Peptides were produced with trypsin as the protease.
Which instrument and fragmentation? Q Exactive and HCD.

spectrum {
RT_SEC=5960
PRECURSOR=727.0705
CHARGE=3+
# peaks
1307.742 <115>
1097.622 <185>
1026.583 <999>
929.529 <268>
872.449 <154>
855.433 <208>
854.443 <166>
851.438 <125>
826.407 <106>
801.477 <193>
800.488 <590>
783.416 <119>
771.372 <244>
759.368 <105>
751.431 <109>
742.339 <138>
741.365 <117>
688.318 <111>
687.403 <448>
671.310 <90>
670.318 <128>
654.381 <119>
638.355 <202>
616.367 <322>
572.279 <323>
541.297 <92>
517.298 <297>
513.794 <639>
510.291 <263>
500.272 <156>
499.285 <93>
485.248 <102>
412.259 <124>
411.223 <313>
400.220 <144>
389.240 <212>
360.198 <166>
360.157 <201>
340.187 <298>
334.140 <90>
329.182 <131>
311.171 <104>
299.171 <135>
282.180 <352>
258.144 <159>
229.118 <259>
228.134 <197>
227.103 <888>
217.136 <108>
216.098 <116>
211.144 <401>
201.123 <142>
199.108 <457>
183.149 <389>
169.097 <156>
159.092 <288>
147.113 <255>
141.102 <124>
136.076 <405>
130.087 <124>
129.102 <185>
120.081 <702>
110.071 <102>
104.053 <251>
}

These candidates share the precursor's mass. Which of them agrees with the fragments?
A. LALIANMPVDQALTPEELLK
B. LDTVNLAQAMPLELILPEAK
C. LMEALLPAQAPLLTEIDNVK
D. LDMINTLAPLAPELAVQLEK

D, i.e. LDMINTLAPLAPELAVQLEK.

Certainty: 98%
Fragment matches:
  104.053 imm. M
  129.102 y1-H2O
  130.087 y1-NH3
  141.102 int. AP-CO
  147.113 y1
  169.097 int. AP
  183.149 int. PL-CO
  199.108 int. PE-CO
  201.123 a2
  211.144 int. PL
  216.098 int. NT
  227.103 int. PE
  228.134 int. IN
  229.118 b2
  258.144 y2-H2O
  282.180 int. LAP
  299.171 int. AVQ
  311.171 int. INT-H2O
  329.182 int. INT
  340.187 int. PEL
  360.157 b3
  389.240 y3
  400.220 int. NTLA
  411.223 int. LAPE
  499.285 y4-H2O
  500.272 y4-NH3
  510.291 int. PELAV
  513.794 y9++
  517.298 y4
  616.367 y5
  638.355 int. PELAVQ
  654.381 y12++
  670.318 b6-H2O
  671.310 b6-NH3
  687.403 y6
  800.488 y7
  854.443 b8-H2O
  855.433 b8-NH3
  872.449 b8
  929.529 y8
  1026.583 y9
  1097.622 y10